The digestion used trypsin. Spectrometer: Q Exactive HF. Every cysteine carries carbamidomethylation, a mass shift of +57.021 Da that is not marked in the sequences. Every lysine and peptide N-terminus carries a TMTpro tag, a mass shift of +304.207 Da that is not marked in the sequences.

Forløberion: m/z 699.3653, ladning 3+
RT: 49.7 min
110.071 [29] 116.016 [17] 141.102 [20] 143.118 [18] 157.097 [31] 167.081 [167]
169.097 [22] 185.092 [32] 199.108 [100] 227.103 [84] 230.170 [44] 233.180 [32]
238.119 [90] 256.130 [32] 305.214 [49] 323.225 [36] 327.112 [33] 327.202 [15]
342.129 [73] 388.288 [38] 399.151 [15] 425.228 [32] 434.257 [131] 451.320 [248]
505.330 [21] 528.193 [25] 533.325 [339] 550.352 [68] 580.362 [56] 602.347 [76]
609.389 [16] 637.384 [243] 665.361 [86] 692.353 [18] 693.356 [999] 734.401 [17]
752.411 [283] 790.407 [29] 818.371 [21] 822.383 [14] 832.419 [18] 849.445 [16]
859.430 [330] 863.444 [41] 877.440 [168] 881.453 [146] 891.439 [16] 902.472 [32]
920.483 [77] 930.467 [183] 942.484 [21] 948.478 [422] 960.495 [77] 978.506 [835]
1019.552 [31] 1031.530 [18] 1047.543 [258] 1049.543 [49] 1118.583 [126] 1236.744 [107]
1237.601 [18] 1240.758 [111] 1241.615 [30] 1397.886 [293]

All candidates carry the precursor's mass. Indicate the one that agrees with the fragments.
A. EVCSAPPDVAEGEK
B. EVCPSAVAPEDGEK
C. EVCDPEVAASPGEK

Option B, EVCPSAVAPEDGEK.

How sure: 99%
What each peak is: 141.102 [int. AP-CO], 157.097 [int. PS-CO], 167.081 [int. PS-H2O], 169.097 [int. AP], 185.092 [int. PS], 199.108 [int. PE-CO], 227.103 [int. PE], 238.119 [int. PSA-H2O], 256.130 [int. PSA], 305.214 [intact tag], 342.129 [int. PED], 399.151 [int. PEDG], 434.257 [b1], 451.320 [y1], 505.330 [a2], 528.193 [int. PEDGE], 533.325 [b2], 580.362 [y2], 637.384 [y3], 665.361 [a3], 693.356 [b3], 734.401 [y4-H2O], 752.411 [y4], 790.407 [b4], 849.445 [a5], 859.430 [b5-H2O], 863.444 [y5-H2O], 877.440 [b5], 881.453 [y5], 920.483 [a6], 930.467 [b6-H2O], 948.478 [b6], 960.495 [y6-H2O], 978.506 [y6], 1019.552 [a7], 1031.530 [y7-H2O], 1047.543 [b7], 1049.543 [y7], 1118.583 [b8]